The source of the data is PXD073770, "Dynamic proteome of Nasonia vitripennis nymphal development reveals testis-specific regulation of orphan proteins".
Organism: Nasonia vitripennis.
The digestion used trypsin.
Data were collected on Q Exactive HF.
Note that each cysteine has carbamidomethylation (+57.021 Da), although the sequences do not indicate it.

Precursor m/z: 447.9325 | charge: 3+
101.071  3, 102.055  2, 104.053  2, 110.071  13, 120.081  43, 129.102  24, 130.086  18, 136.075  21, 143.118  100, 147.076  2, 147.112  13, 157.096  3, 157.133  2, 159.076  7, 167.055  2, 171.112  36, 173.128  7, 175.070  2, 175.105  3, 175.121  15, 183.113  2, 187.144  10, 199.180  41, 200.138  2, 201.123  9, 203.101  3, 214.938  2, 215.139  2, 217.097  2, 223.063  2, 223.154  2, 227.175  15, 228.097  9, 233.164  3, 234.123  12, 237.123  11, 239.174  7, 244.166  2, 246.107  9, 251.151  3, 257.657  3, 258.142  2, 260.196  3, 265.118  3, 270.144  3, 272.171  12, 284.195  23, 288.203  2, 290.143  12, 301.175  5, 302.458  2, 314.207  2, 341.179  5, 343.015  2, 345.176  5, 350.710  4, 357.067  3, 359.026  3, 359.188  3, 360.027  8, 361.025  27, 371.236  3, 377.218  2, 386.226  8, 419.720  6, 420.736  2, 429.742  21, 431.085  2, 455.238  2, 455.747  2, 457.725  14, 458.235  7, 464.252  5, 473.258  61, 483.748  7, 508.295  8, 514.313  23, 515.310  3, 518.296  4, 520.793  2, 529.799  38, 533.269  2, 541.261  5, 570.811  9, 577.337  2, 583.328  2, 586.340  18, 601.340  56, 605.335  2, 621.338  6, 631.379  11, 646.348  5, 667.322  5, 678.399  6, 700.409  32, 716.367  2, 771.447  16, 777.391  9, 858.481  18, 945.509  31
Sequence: GLLLSSAVSPNKR (high, 99%)
Elemental formula: C58H104N18O18 | Bonds covered: 9 of 12 | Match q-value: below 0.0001 | Source protein: Chitinase (A0A7M7QHC3) | Species: Nasonia vitripennis | Measured neutral mass: 1340.776 Da | Residues the ladder does not order: G1-L2, P10-K12
Marked peaks: y1 +R = 175.121, y4 +PNK = 514.313, y4 2+ = 257.657, y5 +S = 601.340, y5 2+ = 301.175, y6 +V = 700.409, y6 2+ = 350.710, y7 +A = 771.447, y7 2+ = 386.226, y8 +S = 858.481, y8 2+ = 429.742, y9 +S = 945.509, y9 2+ = 473.258, y10 2+ +L = 529.799, y11 2+ +L = 586.340, b2 +GL = 171.112, b3 +L = 284.195, y5-H2O = 583.328, y7-H2O 2+ = 377.218, y8-H2O 2+ = 420.736, y9-H2O 2+ = 464.252, y10-H2O 2+ = 520.793, y11-H2O 2+ = 577.337, a2 = 143.118, int(SS-CO) = 147.076, int(SA) = 159.076, int(LS-CO) = 173.128, int(SS) = 175.070, int(LS-H2O) = 183.113, int(LL-CO) = 199.180, int(LS) = 201.123, int(LL) = 227.175, int(SSA-H2O) = 228.097, int(SSA) = 246.107, int(LLS) = 314.207, int(SSAV) = 345.176